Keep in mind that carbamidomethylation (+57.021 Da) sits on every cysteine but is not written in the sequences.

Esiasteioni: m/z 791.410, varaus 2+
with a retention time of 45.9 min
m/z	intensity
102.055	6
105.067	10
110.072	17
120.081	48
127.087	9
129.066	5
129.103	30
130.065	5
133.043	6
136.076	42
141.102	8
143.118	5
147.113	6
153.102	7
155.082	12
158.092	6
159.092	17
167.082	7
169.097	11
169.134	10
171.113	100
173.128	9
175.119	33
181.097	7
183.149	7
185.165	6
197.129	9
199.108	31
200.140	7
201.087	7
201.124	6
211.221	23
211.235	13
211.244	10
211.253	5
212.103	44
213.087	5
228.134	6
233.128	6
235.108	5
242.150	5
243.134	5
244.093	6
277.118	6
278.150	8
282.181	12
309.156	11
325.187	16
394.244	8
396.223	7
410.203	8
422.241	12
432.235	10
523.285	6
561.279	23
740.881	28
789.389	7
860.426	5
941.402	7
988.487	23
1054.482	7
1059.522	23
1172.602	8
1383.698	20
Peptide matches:
  TPPNLAGAALDEAWR [90%]
Calculated mass: 1580.7947 Da | Explained intensity: 56% | Backbone bonds with an ion: 10 of 14 | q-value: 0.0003 | Observed mass: 1580.805 Da
Ion assignments:
- 175.12: y(1)
- 432.24: y(3)
- 561.28: y(4)
- 789.39: y(6)
- 860.43: y(7)
- 988.49: y(9)
- 1059.52: y(10)
- 1172.60: y(11)
- 1383.70: y(13)
- 740.88: y(14)(2+)
- 199.11: b(2)
- 410.20: b(4)
- 523.29: b(5)
- 158.09: y(1)-NH3
- 181.10: b(2)-H2O
- 278.15: b(3)-H2O
- 171.11: a(2)
- 129.07: int AG
- 200.14: int NL-CO
- 201.09: int EA
- 212.10: int PN
- 228.13: int NL
- 242.15: int LAG
- 309.16: int PPN
- 325.19: int PNL
- 396.22: int PNLA
- 422.24: int PPNL
- 102.06: E immonium
- 159.09: W immonium

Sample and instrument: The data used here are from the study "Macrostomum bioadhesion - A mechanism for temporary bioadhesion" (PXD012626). The sample material stems from Macrostomum lignano. Sample conditions: strain: DV1. The enzyme used for digestion was trypsin. Instrument: Q Exactive (fragmentation by HCD).